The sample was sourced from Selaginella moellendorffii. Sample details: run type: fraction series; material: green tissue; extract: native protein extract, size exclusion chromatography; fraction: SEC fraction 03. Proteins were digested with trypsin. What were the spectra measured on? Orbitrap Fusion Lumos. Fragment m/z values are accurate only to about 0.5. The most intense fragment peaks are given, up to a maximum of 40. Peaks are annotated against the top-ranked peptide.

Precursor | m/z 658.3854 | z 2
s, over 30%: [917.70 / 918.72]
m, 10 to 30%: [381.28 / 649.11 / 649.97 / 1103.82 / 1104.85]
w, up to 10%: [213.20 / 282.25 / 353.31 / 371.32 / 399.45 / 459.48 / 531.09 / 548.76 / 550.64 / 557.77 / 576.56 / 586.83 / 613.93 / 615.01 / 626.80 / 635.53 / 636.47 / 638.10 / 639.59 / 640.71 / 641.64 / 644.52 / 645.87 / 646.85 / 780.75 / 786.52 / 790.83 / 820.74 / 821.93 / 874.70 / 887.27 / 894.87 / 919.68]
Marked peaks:
917.70  y9
918.72  y9 isotope
1103.82  y11
381.28  b4-H2O
649.11  parent-H2O 2+
1104.85  y11 isotope
459.48  y9 2+
282.25  b3-H2O
399.45  b4
820.74  y8
213.20  b2
371.32  a4
Best match: LVSVPAAVDFVAK, 0.90
Molecular formula: C62H102N14O17; Mass error: +1.1 ppm; Observed mass: 1314.756 Da